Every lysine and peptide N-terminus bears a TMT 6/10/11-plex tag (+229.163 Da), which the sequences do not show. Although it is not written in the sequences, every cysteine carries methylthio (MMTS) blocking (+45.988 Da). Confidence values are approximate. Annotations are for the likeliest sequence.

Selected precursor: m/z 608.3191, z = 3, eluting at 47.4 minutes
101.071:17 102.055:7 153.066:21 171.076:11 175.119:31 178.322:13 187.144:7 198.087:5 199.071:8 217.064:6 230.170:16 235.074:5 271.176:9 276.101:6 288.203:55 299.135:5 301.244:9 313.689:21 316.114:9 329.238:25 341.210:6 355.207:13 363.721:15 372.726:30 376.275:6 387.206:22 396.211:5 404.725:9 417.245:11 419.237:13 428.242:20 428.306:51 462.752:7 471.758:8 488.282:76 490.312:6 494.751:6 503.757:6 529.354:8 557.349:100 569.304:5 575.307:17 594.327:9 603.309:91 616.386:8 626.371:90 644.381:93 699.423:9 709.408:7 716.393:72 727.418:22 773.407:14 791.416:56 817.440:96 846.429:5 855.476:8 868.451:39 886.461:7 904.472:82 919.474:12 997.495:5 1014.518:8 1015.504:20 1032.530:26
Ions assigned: b(3) (557.349), y(7) (817.440), b(4) (644.381), y(5) (603.309), b(4)-H2O (626.371), y(8) (904.472), y(4) (488.282), y(6) (716.393), b(5) (791.416), y(2) (288.203), b(2) (428.306), y(1) (175.119), y(9) (1032.530), b(1) (329.238), b(5)-CH4SO (727.418), y(9)-NH3 (1015.504), immonium Q (101.071), intact tag (230.170), b(5)-H2O (773.407), b(6) (919.474), y(3) (417.245), y(2)-NH3 (271.176), a(1) (301.244), DAE internal (316.114), a(4) (616.386), a(3) (529.354), b(6)-CH4SO (855.476), y(9)-H2O (1014.518), immonium E (102.055), y(8)-H2O (886.461), SM(ox)-H2O internal (217.064), M(ox)Q internal (276.101), SM(ox) internal (235.074)
Best match: VVESM(ox)QSTLDAEIR (prob. 0.99)
Mods: oxidation on M5
Theoretical neutral mass: 1821.9345 Da
Precursor error: +0.5 ppm
Explained intensity: 76%
Cleavages seen: 13 of 13
Neutral mass: 1821.935 Da

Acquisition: Species sampled: Mus musculus. Recorded for this sample: strain: C57BL/6J; material: quadriceps muscle; extract: TiO2 phosphopeptide enrichment (acetyl-lysine flow-through); sex: female; mixed groups: young, aged, aged + Corylin, pooled reference. Digested with trypsin. Run on Orbitrap Fusion Lumos.